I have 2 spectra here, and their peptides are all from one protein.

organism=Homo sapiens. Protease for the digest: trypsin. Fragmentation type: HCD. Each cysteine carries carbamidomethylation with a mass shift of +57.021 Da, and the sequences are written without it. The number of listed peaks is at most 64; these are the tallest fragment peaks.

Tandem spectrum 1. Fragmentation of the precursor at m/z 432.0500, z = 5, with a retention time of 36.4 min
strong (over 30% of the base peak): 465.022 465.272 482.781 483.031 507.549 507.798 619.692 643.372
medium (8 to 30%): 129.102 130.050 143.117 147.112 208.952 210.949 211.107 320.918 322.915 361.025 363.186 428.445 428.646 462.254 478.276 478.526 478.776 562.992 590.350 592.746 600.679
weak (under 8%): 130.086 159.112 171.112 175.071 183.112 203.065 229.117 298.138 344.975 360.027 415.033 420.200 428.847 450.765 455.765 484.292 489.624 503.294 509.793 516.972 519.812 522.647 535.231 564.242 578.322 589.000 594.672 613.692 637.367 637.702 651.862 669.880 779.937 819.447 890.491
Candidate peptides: {"(+42.01)-SVAGLKKQFHKATQKVSEK": "confident"}
Interpreted peaks: 147.11 = y1+; 363.19 = y3+; 462.25 = y4+; 590.35 = y5+; 819.45 = y7+; 890.49 = y8+; 509.79 = y9++; 578.32 = y10++; 651.86 = y11++; 779.94 = y13++; 562.99 = y14+++; 600.68 = y15+++; 619.69 = y16+++; 643.37 = y17+++; 130.05 = b1+; 229.12 = b2+; 129.10 = y1-H2O+; 130.09 = y1-NH3+; 211.11 = b2-H2O+; 428.45 = precursor-H2O^5; 428.65 = precursor-NH3^5; 428.85 = precursor-NH3^5 M+1

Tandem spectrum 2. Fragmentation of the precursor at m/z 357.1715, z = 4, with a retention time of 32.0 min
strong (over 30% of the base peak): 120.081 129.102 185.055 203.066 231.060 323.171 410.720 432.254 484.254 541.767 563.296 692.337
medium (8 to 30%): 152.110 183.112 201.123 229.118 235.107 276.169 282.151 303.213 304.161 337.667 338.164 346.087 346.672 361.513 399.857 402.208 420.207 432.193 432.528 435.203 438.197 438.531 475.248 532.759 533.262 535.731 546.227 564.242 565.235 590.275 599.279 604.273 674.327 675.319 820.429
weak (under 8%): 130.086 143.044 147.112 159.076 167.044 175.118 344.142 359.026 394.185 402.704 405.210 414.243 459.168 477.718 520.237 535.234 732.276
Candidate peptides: {"LDDDFKEMERK": "confident"}
Interpreted peaks: 147.11 = y1+; 303.21 = y2+; 152.11 = y2++; 432.25 = y3+; 563.30 = y4+; 282.15 = y4++; 692.34 = y5+; 346.67 = y5++; 820.43 = y6+; 410.72 = y6++; 484.25 = y7++; 323.17 = y7+++; 541.77 = y8++; 361.51 = y8+++; 599.28 = y9++; 399.86 = y9+++; 438.20 = y10+++; 229.12 = b2+; 344.14 = b3+; 459.17 = b4+; 432.19 = b7++; 129.10 = y1-H2O+; 130.09 = y1-NH3+; 414.24 = y3-H2O+; 674.33 = y5-H2O+; 337.67 = y5-H2O++; 402.21 = y6-NH3++; 475.25 = y7-H2O++; 532.76 = y8-H2O++; 590.28 = y9-H2O++; 201.12 = a2+; 203.07 = int. DD-CO; 231.06 = int. DD; 276.17 = int. FK; 346.09 = int. DDD; 405.21 = int. FKE; 520.24 = int. DFKE; 120.08 = imm F; 438.53 = y10+++ M+1; 533.26 = y8-H2O++ M+1

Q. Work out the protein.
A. Endophilin-A1 (SH3GL2, Q99962).

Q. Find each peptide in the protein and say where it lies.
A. SVAGLKKQFHKATQKVSEK (2-20), LDDDFKEMERK (29-39).

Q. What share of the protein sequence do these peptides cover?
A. 9% of the sequence (30 out of 352 residues).